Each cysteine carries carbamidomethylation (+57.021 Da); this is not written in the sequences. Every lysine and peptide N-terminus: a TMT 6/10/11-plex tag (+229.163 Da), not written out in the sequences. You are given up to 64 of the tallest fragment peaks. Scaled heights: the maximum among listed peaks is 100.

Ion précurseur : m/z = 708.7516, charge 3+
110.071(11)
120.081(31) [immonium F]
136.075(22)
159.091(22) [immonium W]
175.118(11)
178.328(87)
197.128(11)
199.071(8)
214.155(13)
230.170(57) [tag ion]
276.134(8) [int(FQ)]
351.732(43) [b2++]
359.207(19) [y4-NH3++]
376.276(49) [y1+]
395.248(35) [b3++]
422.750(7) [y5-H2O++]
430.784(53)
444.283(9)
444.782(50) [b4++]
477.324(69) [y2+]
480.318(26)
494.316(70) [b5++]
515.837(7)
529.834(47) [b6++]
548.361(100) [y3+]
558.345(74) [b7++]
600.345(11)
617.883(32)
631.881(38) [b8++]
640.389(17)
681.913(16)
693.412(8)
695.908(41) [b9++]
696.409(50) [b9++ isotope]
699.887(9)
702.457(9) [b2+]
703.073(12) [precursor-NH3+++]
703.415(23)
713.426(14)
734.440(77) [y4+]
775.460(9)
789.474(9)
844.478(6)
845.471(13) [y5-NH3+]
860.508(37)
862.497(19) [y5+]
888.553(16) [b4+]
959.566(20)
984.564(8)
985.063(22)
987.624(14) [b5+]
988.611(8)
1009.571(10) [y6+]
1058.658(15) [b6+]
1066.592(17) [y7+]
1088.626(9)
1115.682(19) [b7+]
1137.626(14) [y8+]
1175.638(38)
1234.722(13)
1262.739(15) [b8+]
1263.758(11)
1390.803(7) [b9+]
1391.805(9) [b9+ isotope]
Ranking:
1) KDSVVAGFQWATK (very strong, 99%)
Modifications: only the fixed ones
Formula: C90[13C]12H161N20[15N]3O25
Precursor mass error: -0.8 ppm
Bond coverage: 11 of 12
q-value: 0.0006
Species: Homo sapiens

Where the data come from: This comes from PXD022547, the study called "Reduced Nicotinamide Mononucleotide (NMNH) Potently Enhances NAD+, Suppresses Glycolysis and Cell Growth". The biological material was derived from Homo sapiens. Sample details: material: cultured cells. The peptides result from digestion with trypsin. Setup: Orbitrap Fusion Lumos, HCD.